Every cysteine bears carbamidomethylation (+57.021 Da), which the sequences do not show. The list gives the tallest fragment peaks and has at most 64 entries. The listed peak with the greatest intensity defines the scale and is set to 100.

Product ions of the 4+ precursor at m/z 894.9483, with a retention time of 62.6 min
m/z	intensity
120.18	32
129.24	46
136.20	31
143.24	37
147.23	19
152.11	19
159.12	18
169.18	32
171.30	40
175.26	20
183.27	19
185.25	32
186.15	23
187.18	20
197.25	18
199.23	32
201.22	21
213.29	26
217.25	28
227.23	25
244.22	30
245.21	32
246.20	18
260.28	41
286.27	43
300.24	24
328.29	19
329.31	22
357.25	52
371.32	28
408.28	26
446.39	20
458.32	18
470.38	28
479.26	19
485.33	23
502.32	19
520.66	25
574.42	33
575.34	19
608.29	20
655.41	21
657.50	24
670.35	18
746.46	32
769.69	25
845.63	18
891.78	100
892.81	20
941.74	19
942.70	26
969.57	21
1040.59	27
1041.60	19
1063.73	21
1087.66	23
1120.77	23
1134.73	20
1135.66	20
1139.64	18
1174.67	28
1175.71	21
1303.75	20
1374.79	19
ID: AVDAINAGQEAVVVLDQ(deam)TPFYAESGGQVGDKGELK (low); else AVDAINAGQEAVVVLDQTPFYAESGGQVGDKGELK with an M+1 precursor (very low)
The 1 Da shift has two readings: isotope or deamidation.
Neutral mass: 3575.764 Da
Ion assignments, taking the likeliest candidate: y17++ 891.78 | b4 357.25 | y1-H2O 129.24 | b3 286.27 | y2 260.28 | b2 171.30 | a2 143.24 | y5 574.42 | F immonium 120.18 | y7 746.46 | Y immonium 136.20 | b5 470.38 | y12 1174.67 | y3-H2O 371.32 | b11 1040.59 | y15++ 769.69 | y21++ 1120.77 | y11 1087.66 | b10++ 485.33 | b7 655.41 | y12 isotope 1175.71 | b10 969.57 | y13 1303.75 | y4 446.39 | b7++ 328.29 | y1 147.23 | b11 isotope 1041.60 | y14 1374.79 | y8 845.63 | b12 1139.64

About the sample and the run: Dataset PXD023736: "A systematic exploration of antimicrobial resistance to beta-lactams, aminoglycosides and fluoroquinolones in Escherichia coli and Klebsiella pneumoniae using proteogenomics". Sampled organism(s): Escherichia coli. Digest: trypsin. The fragmentation method was HCD, and the measurements were made on Orbitrap Fusion Lumos. Fragment m/z values are accurate only to about 0.5.